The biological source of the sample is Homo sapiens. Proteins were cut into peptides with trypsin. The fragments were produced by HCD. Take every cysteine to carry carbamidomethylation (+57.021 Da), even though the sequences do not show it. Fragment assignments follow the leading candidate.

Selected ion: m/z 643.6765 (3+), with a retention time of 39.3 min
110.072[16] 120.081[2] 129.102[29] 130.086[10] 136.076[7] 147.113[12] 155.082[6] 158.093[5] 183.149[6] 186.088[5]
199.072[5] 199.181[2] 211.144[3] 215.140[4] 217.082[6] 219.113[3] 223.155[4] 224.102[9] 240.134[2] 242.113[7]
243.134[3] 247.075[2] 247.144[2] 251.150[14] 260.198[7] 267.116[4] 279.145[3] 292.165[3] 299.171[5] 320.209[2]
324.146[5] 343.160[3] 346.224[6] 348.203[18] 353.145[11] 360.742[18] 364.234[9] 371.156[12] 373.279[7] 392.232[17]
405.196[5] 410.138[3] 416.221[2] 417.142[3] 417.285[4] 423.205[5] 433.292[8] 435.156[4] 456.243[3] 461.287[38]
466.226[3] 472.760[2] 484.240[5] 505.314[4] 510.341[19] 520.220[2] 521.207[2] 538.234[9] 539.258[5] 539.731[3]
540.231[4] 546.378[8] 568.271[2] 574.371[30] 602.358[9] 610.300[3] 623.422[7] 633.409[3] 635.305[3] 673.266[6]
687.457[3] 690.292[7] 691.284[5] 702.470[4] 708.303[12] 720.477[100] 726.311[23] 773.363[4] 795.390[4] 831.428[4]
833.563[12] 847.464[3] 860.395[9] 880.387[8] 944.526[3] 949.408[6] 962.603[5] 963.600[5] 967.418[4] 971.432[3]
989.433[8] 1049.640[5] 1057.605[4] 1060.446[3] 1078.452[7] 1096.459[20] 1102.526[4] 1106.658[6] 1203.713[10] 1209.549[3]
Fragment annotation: 147.113 y1, 260.198 y2, 373.279 y3, 510.341 y4, 623.422 y5, 720.477 y6, 360.742 y6++, 833.563 y7, 417.285 y7++, 962.603 y8, 1049.640 y9, 1106.658 y10, 1203.713 y11, 602.358 y11++, 292.165 b2, 423.205 b3, 538.234 b4, 726.311 b6, 880.387 b8, 967.418 b9, 1096.459 b10, 1209.549 b11, 129.102 y1-H2O, 130.086 y1-NH3, 405.196 b3-H2O, 520.220 b4-H2O, 521.207 b4-NH3, 708.303 b6-H2O, 949.408 b9-H2O, 1078.452 b10-H2O, 539.731 b10-H2O++, 155.082 internal PG, 183.149 internal LP-CO, 199.072 internal SE-H2O, 211.144 internal LP, 215.140 internal EL-CO, 217.082 internal SE, 223.155 internal LH-CO, 224.102 internal PGS-H2O, 242.113 internal PGS, 243.134 internal EL, 247.075 internal MD, 251.150 internal LH, 343.160 internal STPG, 348.203 internal PLH, 364.234 internal LHL, 371.156 internal PGSE, 410.138 internal YMD, 435.156 internal MDST, 461.287 internal LPLH, 484.240 internal PGSEL, 574.371 internal PLHLI, 110.072 immonium H, 136.076 immonium Y, 540.231 b10-H2O++ M+1, 963.600 y8 M+1
Putative IDs: {"KYMDSTPGSELPLHLIK": "99%"}
Mods: none
Mass error: -0.0 ppm
Share of listed intensity explained: 75%
Backbone bonds with an ion: 14 of 16
Protein's organism: Homo sapiens